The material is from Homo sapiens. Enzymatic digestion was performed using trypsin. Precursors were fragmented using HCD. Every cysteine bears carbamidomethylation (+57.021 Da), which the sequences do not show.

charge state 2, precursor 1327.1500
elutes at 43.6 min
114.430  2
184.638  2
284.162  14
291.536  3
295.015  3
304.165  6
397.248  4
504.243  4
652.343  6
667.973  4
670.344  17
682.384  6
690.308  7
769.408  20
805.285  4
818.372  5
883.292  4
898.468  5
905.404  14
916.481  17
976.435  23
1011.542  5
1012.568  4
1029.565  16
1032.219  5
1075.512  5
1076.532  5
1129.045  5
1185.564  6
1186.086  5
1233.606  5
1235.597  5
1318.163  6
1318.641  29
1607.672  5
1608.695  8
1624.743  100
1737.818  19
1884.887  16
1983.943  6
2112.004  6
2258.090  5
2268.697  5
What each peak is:
mz,ion
304.165,y2 +ER
504.243,y4 +AE
690.308,y6 +GE
818.372,y8 +GA
905.404,y9 +S
976.435,y10 +A
1075.512,y11 +V
1624.743,y16
1737.818,y17 +L
1884.887,y18 +F
1983.943,y19 +V
1129.045,y22^2+ +GSE
1185.564,y23^2+ +I
284.162,b3 +SPV
397.248,b4 +I
670.344,b7 +GSE
769.408,b8 +V
916.481,b9 +F
1029.565,b10 +L
652.343,b7-18
898.468,b9-18
1011.542,b10-18
1318.163,precursor-18^2+
1318.641,precursor-17^2+
Ranking:
#1 SPVIGSEVFLPNSNHVASGAGEAEER	very strong, 99%
Molecular formula: C113H177N33O41; Precursor error: +2.8 ppm; Share of listed intensity explained: 81%; Backbone bonds with an ion: 13 of 25; Organism: Homo sapiens; Observed mass: 2652.285 Da; Order taken from the database: S1-V3, G5-E7, P11-H15, G19-A20, G21-E22, A23-E24, E25-R26